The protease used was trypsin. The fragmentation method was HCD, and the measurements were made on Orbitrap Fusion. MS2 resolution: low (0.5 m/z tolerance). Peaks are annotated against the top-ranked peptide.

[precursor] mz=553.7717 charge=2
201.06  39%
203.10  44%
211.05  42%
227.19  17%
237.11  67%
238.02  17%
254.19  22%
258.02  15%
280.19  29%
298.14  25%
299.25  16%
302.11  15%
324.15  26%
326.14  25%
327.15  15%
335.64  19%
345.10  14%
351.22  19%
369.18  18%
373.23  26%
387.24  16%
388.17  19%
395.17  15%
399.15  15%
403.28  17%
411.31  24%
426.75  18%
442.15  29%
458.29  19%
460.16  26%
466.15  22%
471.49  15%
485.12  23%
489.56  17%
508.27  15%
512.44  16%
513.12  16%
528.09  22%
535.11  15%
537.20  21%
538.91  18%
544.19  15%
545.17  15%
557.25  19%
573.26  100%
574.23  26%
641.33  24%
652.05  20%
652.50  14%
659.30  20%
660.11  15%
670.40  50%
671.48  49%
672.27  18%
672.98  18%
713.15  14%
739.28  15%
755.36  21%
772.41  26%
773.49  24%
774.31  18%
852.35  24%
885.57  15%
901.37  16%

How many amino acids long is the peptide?
Residue count: 11.

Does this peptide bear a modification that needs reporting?
Modifications to report: none.

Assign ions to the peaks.
y2 237.11
y3 324.15
b2 201.06
b5 458.29
b6 573.26
b7 670.40
b3-18 254.19
b9-18 852.35
b6 isotope 574.23

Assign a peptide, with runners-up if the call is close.
- LSAGEDPISAF - confident, 98%